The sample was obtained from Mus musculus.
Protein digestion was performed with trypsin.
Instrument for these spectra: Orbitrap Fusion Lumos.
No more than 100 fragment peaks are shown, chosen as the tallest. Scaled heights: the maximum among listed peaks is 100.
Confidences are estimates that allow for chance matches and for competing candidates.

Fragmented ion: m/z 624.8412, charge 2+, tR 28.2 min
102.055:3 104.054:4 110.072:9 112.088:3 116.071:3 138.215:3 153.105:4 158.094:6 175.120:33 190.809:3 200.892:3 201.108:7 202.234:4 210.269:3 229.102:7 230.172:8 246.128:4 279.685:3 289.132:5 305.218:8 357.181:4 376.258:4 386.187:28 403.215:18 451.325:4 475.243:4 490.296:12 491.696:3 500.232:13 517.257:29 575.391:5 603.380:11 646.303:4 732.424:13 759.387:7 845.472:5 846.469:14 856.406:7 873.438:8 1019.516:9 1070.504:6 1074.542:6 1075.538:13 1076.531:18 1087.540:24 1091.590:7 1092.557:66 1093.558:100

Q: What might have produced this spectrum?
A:
#1 [TMTpro]-ANLENPMR (99%)

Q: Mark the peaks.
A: 175.120 [y1], 517.257 [y4], 386.187 [y3-NH3], 403.215 [y3], 846.469 [b5], 500.232 [y4-NH3], 732.424 [b4], 490.296 [b2], 603.380 [b3], 873.438 [y7], 305.218 [tag ion], 856.406 [y7-NH3], 229.102 [int. PM], 759.387 [y6], 201.108 [int. PM-CO], 158.094 [y1-NH3], 289.132 [y2-NH3], 575.391 [a3], 646.303 [y5], 376.258 [b1], 357.181 [int. NLE], 104.054 [M immonium], 112.088 [R-NH3 immonium], 102.055 [E immonium]

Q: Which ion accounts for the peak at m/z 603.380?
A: m/z: 603.380 | Ion: b3 | Description: the first 3 residues (ANL), charge 1+

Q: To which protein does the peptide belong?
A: Pyruvate dehydrogenase protein X component, mitochondrial (Pdhx, Q8BKZ9), residues 492 to 499.

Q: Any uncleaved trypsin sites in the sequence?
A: The peptide contains none.

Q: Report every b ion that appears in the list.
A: b1, b2, b3, b4 and b5.